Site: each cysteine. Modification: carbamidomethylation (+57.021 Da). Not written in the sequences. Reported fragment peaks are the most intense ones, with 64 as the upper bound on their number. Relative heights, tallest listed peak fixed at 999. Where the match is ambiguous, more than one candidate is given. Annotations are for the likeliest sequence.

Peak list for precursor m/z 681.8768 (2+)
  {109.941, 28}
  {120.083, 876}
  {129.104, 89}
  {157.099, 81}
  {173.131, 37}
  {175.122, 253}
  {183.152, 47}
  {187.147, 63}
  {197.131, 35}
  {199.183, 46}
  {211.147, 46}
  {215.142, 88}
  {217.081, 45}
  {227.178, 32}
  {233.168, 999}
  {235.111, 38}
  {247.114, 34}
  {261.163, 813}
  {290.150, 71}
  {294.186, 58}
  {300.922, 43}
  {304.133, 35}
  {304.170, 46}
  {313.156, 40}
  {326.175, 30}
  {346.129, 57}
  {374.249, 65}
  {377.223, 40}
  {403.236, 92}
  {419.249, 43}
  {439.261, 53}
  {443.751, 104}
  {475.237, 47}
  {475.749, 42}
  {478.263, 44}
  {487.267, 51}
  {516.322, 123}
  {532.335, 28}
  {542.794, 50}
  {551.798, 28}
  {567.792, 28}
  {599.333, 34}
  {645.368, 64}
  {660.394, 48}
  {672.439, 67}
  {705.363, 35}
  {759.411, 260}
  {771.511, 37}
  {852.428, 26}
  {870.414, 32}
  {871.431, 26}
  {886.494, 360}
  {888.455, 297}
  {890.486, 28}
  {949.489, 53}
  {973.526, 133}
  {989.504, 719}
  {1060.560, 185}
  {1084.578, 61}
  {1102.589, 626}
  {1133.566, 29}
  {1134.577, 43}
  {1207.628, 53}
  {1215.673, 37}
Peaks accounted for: 175.122 -> y1 | 290.150 -> y2 | 403.236 -> y3 | 516.322 -> y4 | 645.368 -> y5 | 759.411 -> y6 | 888.455 -> y7 | 989.504 -> y8 | 1102.589 -> y9 | 551.798 -> y9++ | 1215.673 -> y10 | 261.163 -> b2 | 374.249 -> b3 | 871.431 -> y7-NH3 | 1084.578 -> y9-H2O | 542.794 -> y9-H2O++ | 599.333 -> y10-H2O++ | 233.168 -> a2 | 187.147 -> LT-CO internal | 197.131 -> LT-H2O internal | 199.183 -> LL-CO internal | 215.142 -> LT internal | 227.178 -> LL internal | 120.083 -> imm. F
Match: FLLTENELLDR [very strong, 99%]
Mods: none
Molecular formula: C61H99N15O20
Calculated monoisotopic mass: 1361.7191 Da
Precursor error: +14.6 ppm
Explained intensity: 71%
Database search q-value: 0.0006
From protein: ATP-dependent zinc metalloprotease FtsH (ftsH, A0A1D2KGM4)
Taxon: Brochothrix thermosphacta
Precursor neutral mass: 1361.739 Da
Order taken from the database: none
Apparently also in the isolation window: GVFSSPEQILMR [z=2] - 157.099 -> b2 | 304.170 -> b3 | 419.249 -> y3 | 532.335 -> y4 | 660.394 -> y5 | 886.494 -> y7 | 973.526 -> y8 | 1060.560 -> y9 | 1207.628 -> y10

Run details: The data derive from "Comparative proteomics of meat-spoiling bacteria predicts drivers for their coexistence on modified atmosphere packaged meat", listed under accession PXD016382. Experimental condition: material: bacterial cells; medium: meat simulation medium; time: exponential growth phase. Digestion was done with trypsin. MS2 spectra: HCD, acquired on Q Exactive HF-X.